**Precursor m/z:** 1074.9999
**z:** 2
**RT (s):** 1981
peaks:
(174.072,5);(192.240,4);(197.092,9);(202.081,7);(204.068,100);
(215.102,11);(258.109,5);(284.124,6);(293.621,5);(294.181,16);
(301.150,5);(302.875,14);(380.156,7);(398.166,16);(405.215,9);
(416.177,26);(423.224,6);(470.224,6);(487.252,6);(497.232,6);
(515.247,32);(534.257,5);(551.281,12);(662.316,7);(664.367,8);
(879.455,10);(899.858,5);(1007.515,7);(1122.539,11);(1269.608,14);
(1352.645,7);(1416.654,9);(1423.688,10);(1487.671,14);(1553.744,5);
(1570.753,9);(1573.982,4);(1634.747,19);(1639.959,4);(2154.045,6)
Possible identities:
#1 (+42.01)-ATSNVFAM(+15.99)FDQSQIQEFK [strong, 85%]
#2 other [very weak, 15%]
Elemental formula: C95H141N23O32S; Calculated mass: 2147.9834 Da; Precursor error: +0.9 ppm; Intensity explained: 65%; Cleavages seen: 13 of 17; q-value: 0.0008; Order not fixed by the main ion series: A1-T2, S3-N4, S12-Q13, F17-K18
Fragment matches: 197.092: b2-H2O, 202.081: int(SN), 215.102: b2, 258.109: int(QE), 284.124: b3-H2O, 294.181: y2, 301.150: int(SNV), 398.166: b4-H2O, 405.215: y3-H2O, 416.177: b4, 423.224: y3, 487.252: a5, 497.232: b5-H2O, 515.247: b5, 534.257: y4-NH3, 551.281: y4, 662.316: b6, 664.367: y5, 879.455: y7, 1007.515: y8, 1122.539: y9, 1269.608: y10, 1352.645: y11-CH4SO, 1416.654: y11, 1423.688: y12-CH4SO, 1487.671: y12, 1570.753: y13-CH4SO, 1634.747: y13

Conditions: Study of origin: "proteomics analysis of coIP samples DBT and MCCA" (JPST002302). Source species: Mus musculus. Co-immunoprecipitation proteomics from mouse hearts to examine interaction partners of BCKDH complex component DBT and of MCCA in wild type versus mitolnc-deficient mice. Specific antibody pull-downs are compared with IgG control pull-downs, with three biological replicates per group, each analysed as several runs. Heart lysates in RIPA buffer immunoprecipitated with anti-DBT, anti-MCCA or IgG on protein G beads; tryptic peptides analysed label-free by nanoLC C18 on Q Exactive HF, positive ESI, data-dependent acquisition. Recorded for this sample: treatment: IgG control pull-down. The digestion used trypsin. Peptides were fragmented with HCD.